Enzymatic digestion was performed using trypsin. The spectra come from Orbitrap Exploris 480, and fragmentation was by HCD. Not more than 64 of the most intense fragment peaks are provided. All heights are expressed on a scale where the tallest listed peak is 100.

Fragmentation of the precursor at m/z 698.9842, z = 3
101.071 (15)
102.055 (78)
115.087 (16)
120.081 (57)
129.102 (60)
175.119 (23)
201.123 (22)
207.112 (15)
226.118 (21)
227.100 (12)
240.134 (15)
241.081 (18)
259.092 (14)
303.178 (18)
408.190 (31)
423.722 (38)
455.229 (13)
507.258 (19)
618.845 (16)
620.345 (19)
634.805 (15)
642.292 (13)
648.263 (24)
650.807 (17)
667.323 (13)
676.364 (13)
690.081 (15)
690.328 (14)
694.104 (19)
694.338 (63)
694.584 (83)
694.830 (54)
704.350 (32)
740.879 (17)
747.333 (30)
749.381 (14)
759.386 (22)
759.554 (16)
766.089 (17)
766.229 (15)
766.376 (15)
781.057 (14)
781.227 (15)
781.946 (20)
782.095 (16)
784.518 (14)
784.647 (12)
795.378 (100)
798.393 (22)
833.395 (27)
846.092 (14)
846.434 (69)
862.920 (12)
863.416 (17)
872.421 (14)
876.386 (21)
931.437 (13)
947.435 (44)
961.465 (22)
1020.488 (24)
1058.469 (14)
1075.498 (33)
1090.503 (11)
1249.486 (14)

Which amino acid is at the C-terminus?
K = lysine.

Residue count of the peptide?
17 residues.

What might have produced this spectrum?
C[Carbamidomethyl]KETEVEEEDPELVTC[Carbamidomethyl]K 90%

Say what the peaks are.
102.06	imm E
129.10	y1-H2O
408.19	y3
423.72	y7 2+
507.26	y4
620.35	y5
648.26	b5
747.33	b6
749.38	y6
846.43	y7
961.47	y8
1090.50	y9
1249.49	b10

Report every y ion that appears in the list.
y3, y4, y5, y6, y7, y8 and y9.

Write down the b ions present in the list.
b5, b6 and b10.